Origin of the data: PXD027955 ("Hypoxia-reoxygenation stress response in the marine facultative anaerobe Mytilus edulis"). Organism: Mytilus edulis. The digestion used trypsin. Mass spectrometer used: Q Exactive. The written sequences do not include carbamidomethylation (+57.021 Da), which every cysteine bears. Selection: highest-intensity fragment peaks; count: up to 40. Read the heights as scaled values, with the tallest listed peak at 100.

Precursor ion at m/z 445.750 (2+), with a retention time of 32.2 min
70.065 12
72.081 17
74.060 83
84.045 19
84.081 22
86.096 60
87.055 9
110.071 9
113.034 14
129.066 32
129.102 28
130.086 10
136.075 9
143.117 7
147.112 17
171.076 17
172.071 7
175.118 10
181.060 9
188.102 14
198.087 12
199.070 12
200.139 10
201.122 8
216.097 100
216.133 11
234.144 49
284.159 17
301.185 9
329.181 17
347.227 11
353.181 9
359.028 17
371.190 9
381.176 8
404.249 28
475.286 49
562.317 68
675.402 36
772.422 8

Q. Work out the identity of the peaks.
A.
- 74.060: a1
- 84.081: immonium K-NH3
- 86.096: immonium L/I
- 87.055: immonium N
- 129.066: internal-AG
- 129.102: y1-H2O
- 130.086: y1-NH3
- 147.112: y1
- 188.102: a2
- 198.087: b2-H2O
- 199.070: b2-NH3
- 201.122: internal-LS
- 216.097: b2
- 216.133: y2-H2O
- 234.144: y2
- 301.185: a3
- 329.181: b3
- 347.227: y3
- 404.249: y4
- 475.286: y5
- 562.317: y6
- 675.402: y7
- 772.422: y8-NH3

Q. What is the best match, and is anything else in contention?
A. {"TNLSAGLSK": "99%"}

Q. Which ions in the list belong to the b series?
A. b2 and b3.

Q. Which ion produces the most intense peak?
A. m/z 216.097 is due to b2, that is, the first 2 residues (TN), charge 1+.

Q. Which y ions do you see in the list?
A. y1, y2, y3, y4, y5, y6 and y7.